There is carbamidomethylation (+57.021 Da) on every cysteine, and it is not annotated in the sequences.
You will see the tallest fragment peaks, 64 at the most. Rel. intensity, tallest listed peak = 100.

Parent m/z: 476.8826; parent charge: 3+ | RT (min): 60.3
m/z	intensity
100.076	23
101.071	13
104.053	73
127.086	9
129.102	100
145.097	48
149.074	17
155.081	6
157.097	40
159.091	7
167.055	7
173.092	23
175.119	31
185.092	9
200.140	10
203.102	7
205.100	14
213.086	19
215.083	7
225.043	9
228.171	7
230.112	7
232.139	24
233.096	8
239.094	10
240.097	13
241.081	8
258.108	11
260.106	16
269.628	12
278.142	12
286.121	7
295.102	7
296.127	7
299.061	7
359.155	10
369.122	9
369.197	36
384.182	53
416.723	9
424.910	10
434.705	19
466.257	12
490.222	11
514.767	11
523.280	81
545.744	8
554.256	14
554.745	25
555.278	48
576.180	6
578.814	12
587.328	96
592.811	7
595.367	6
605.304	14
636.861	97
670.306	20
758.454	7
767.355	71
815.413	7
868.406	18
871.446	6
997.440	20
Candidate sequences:
#1 ATMQETPDWHGR, probability 0.99
Modifications: none | Calculated mass: 1427.6252 Da | Backbone bonds with an ion: 9 of 11 | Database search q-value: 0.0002 | Measured neutral mass: 1427.626 Da
Peak identities:
100.076	23	?
101.071	13	imm. Q
104.053	73	imm. M
127.086	9	?
129.102	100	?
145.097	48	a2+
149.074	17	?
155.081	6	b2-H2O+
157.097	40	?
159.091	7	imm. W
167.055	7	?
173.092	23	b2+
175.119	31	y1+
185.092	9	internal PD-CO
200.140	10	?
203.102	7	?
205.100	14	internal TM-CO
213.086	19	internal PD
215.083	7	internal TM-H2O
225.043	9	?
228.171	7	?
230.112	7	internal QE-CO
232.139	24	y2+
233.096	8	internal TM
239.094	10	?
240.097	13	internal QE-H2O
241.081	8	?
258.108	11	internal QE
260.106	16	internal MQ
269.628	12	y4-NH3++
278.142	12	y4++
286.121	7	b3-H2O+
295.102	7	?
296.127	7	?
299.061	7	?
359.155	10	internal QET
369.122	9	?
369.197	36	y3+
384.182	53	y6++
416.723	9	?
424.910	10	?
434.705	19	y7++
466.257	12	?
490.222	11	y8-H2O++
514.767	11	?
523.280	81	?
545.744	8	?
554.256	14	y9-H2O++
554.745	25	y9-NH3++
555.278	48	y4+
576.180	6	?
578.814	12	?
587.328	96	?
592.811	7	?
595.367	6	?
605.304	14	?
636.861	97	?
670.306	20	y5+
758.454	7	?
767.355	71	y6+
815.413	7	?
868.406	18	y7+
871.446	6	?
997.440	20	y8+

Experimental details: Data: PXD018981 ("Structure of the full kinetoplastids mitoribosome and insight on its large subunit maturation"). The study covers Leishmania tarentolae and Trypanosoma cruzi cruzi. Digestion enzyme: trypsin. Measured on Q Exactive.